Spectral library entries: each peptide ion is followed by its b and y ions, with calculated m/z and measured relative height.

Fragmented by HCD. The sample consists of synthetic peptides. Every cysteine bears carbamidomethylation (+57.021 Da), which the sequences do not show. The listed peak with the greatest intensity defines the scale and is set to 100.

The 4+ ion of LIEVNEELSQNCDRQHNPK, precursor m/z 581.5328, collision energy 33
1. 147.113 → 12.0 (y1)
2. 227.175 → 22.0 (b2)
3. 244.166 → 32.0 (y2)
4. 356.218 → 20.0 (b3)
5. 358.208 → 6.0 (y3)
6. 455.286 → 8.0 (b4)
7. 495.267 → 3.0 (y4)
8. 527.746 → 6.0 (y8++)
9. 584.767 → 21.0 (y9++)
10. 623.326 → 3.0 (y5)
11. 648.797 → 19.0 (y10++)
12. 692.313 → 100.0 (y11++)
13. 698.372 → 9.0 (b6)
14. 726.340 → 3.0 (b18+++)
15. 737.347 → 3.0 (y18+++)
16. 748.855 → 63.0 (y12++)
17. 779.427 → 7.0 (y6)
18. 813.376 → 28.0 (y13++)
19. 827.415 → 8.0 (b7)
20. 877.897 → 13.0 (y14++)
21. 934.919 → 20.0 (y15++)
22. 984.453 → 4.0 (y16++)

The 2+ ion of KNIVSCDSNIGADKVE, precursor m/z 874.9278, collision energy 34
1. 148.060 → 19.1 (y1)
2. 243.145 → 71.5 (b2)
3. 247.129 → 23.8 (y2)
4. 356.229 → 100.0 (b3)
5. 375.224 → 61.9 (y3)
6. 455.298 → 85.8 (b4)
7. 490.251 → 28.6 (y4)
8. 542.330 → 19.1 (b5)
9. 561.288 → 14.3 (y5)
10. 618.309 → 71.5 (y6)
11. 702.360 → 9.5 (b6)
12. 731.393 → 19.1 (y7)
13. 801.401 → 23.8 (b15++)
14. 817.387 → 28.6 (b7)
15. 845.436 → 9.5 (y8)
16. 904.419 → 14.3 (b8)
17. 932.468 → 23.8 (y9)
18. 1018.462 → 42.9 (b9)
19. 1047.495 → 9.5 (y10)
20. 1131.546 → 33.3 (b10)
21. 1188.568 → 14.3 (b11)
22. 1207.526 → 9.5 (y11)
23. 1259.605 → 14.3 (b12)
24. 1294.558 → 38.1 (y12)
25. 1374.632 → 19.1 (b13)
26. 1393.626 → 14.3 (y13)

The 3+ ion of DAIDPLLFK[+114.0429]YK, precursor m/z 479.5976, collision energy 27
1. 147.113 → 8.0 (y1)
2. 187.071 → 23.0 (b2)
3. 300.155 → 7.0 (b3)
4. 310.176 → 18.0 (y2)
5. 350.195 → 11.0 (y4++)
6. 406.737 → 6.0 (y5++)
7. 415.182 → 17.0 (b4)
8. 511.805 → 73.0 (y7++)
9. 512.235 → 30.0 (b5)
10. 552.314 → 39.0 (y3)
11. 569.319 → 13.0 (y8++)
12. 625.319 → 31.0 (b6)
13. 625.861 → 2.0 (y9++)
14. 699.382 → 100.0 (y4)
15. 738.403 → 9.0 (b7)
16. 812.466 → 56.0 (y5)
17. 925.551 → 9.0 (y6)
18. 1022.603 → 13.0 (y7)
19. 1137.630 → 3.0 (y8)

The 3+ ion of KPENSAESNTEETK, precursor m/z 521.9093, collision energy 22
1. 147.113 → 9.0 (y1)
2. 248.160 → 18.0 (y2)
3. 278.640 → 8.0 (b5++)
4. 304.150 → 8.0 (y5++)
5. 314.158 → 31.0 (b6++)
6. 361.172 → 15.0 (y6++)
7. 377.203 → 13.0 (y3)
8. 378.680 → 45.0 (b7++)
9. 404.688 → 43.0 (y7++)
10. 422.196 → 21.0 (b8++)
11. 479.217 → 8.0 (b9++)
12. 506.246 → 37.0 (y4)
13. 529.741 → 12.0 (b10++)
14. 556.273 → 69.0 (b5)
15. 607.293 → 58.0 (y5)
16. 627.310 → 88.0 (b6)
17. 721.336 → 46.0 (y6)
18. 756.352 → 72.0 (b7)
19. 808.368 → 100.0 (y7)
20. 843.384 → 19.0 (b8)
21. 937.411 → 57.0 (y8)
22. 957.427 → 10.0 (b9)

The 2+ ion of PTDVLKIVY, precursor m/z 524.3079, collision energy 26
1. 182.081 → 65.0 (y1)
2. 199.108 → 48.0 (b2)
3. 281.150 → 44.0 (y2)
4. 314.135 → 23.0 (b3)
5. 327.695 → 2.0 (b6++)
6. 384.237 → 25.0 (b7++)
7. 394.234 → 4.0 (y3)
8. 413.203 → 28.0 (b4)
9. 425.258 → 1.0 (y7++)
10. 433.771 → 100.0 (b8++)
11. 475.781 → 1.0 (y8++)
12. 522.329 → 13.0 (y4)
13. 526.287 → 26.0 (b5)
14. 635.413 → 16.0 (y5)
15. 654.382 → 16.0 (b6)
16. 734.481 → 7.0 (y6)
17. 767.466 → 25.0 (b7)
18. 849.508 → 28.0 (y7)
19. 866.535 → 26.0 (b8)
20. 950.556 → 21.0 (y8)